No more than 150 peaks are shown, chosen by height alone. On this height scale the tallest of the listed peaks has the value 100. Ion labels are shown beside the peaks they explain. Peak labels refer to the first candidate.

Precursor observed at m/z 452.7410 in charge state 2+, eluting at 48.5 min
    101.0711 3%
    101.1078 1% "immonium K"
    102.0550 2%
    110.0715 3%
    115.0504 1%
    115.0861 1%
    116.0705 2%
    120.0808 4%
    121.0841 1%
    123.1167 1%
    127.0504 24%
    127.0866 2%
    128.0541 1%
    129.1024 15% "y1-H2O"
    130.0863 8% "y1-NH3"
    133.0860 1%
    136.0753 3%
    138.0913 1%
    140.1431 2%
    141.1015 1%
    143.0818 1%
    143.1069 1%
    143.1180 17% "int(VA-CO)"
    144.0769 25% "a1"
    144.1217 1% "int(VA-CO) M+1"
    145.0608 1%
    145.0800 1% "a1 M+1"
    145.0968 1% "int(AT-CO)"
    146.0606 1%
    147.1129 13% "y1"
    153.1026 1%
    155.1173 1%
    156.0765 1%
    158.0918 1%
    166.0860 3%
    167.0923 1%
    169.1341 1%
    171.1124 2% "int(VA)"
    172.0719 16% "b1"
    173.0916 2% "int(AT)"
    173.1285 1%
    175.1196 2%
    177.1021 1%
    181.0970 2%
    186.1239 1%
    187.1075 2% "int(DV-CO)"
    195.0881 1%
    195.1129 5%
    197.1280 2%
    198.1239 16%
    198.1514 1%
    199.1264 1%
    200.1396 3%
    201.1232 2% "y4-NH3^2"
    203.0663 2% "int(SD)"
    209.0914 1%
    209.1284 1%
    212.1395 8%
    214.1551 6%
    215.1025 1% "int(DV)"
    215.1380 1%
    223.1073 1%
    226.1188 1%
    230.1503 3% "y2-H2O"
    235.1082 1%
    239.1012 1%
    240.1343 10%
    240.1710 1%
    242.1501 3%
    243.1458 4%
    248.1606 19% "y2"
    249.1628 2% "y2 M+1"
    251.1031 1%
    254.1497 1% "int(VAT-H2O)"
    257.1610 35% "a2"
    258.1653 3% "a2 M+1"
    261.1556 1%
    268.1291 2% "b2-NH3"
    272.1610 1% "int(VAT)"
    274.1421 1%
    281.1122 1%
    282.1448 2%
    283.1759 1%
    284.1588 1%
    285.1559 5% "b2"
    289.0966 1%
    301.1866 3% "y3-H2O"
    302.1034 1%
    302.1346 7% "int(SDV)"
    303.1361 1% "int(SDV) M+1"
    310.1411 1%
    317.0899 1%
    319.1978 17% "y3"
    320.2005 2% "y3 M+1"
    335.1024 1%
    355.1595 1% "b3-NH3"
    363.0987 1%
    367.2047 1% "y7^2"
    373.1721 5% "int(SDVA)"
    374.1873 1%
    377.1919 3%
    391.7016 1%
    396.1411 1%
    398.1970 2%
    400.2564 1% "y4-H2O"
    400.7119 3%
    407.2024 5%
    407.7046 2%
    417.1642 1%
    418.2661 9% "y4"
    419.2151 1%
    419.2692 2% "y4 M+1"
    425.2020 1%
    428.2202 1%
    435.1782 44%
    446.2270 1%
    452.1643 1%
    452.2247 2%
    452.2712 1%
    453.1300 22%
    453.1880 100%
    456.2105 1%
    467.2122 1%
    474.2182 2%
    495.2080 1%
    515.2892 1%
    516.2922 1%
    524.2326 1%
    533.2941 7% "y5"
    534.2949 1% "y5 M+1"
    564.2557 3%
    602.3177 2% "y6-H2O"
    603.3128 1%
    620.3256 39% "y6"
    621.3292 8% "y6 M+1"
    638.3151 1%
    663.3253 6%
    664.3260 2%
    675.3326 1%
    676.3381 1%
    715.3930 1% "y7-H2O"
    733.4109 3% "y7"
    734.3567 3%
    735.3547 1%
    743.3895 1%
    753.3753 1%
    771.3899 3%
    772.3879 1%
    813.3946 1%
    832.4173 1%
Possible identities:
- [Carbamidomethyl]-NLSDVATK - probable, 85%
- none of these - outside chance, 15%
Modified residues: carbamidomethylation on the N-terminus
Chemical formula: C37H65N11O15
Theoretical neutral mass: 903.4662 Da
Cleavages seen: 7 of 7
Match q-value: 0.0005
Source protein: Junction plakoglobin (JUP, P14923)
Organism: Homo sapiens
Precursor neutral mass: 903.467 Da

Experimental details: The sample was obtained from Homo sapiens. The sample: material: skin stratum corneum (tape strip); clinical group: actinic keratosis lesion. The protease here was trypsin. Fragment spectra were generated by HCD and measured on Q Exactive.